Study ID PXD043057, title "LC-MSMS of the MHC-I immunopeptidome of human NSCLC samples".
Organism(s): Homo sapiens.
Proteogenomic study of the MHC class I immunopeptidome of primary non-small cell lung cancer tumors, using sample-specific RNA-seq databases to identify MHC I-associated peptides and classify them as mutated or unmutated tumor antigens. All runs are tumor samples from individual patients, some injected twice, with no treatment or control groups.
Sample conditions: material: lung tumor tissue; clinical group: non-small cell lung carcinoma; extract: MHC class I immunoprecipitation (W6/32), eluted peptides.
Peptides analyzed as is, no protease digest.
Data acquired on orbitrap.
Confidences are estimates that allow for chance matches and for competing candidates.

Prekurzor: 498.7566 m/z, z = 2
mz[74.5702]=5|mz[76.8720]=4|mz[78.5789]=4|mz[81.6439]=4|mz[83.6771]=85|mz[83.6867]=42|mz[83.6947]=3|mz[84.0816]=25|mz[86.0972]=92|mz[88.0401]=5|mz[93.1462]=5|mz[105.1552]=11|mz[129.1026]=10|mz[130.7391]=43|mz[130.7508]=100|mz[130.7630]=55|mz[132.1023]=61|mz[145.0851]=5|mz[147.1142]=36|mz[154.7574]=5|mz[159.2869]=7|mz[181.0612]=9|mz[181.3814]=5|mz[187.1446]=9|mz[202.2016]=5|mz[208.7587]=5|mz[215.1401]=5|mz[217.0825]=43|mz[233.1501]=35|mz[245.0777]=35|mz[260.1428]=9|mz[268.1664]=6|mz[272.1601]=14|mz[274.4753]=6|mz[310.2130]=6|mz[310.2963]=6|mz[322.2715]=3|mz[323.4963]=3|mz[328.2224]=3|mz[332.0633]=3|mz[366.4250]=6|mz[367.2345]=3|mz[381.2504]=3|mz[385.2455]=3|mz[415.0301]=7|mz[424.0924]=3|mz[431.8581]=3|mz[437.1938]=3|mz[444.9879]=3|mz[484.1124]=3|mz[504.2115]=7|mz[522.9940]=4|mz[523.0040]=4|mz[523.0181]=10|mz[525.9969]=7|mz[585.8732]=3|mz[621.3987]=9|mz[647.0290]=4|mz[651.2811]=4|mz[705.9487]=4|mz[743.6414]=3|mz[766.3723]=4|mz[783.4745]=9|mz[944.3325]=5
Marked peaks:
132.1023 → y1
233.1501 → y2
621.3987 → y5
245.0777 → b2
504.2115 → b4
651.2811 → b5
215.1401 → y2-H2O
328.2224 → y3-H2O
88.0401 → a1
217.0825 → a2
84.0816 → immonium K-NH3
86.0972 → immonium L/I
Candidate: DEMKFITI
Assignment confidence: 99%
Modified residues: none
Theoretical neutral mass: 995.4998 Da
Precursor mass error: -1.1 ppm
Intensity explained: 35%
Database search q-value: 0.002
Order not fixed by the main ion series: D1-E2